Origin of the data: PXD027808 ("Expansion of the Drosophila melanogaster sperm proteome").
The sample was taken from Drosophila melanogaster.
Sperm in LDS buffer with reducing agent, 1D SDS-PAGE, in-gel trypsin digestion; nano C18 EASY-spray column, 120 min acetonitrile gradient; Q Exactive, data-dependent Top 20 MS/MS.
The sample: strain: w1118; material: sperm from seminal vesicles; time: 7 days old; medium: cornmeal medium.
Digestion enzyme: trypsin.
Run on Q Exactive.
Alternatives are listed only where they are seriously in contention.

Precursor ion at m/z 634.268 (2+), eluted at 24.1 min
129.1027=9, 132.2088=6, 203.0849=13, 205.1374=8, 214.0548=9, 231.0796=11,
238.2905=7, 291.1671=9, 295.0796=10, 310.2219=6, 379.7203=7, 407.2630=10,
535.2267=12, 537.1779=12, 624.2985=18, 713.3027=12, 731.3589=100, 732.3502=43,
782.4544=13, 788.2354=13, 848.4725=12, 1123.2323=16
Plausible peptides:
1. M(+15.99)M(+15.99)NQPVDESGK | 90%
Calculated monoisotopic mass: 1266.5220 Da | Explained intensity: 42% | Bonds covered: 3 of 10 | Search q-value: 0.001 | Taxon: Drosophila melanogaster | Residues whose order the peaks leave open: N3-Q4, P5-E8, S9-K11
Fragment assignments:
129.1027: y1-18
231.0796: b2-64
291.1671: y3
295.0796: b2
537.1779: b4
731.3589: y7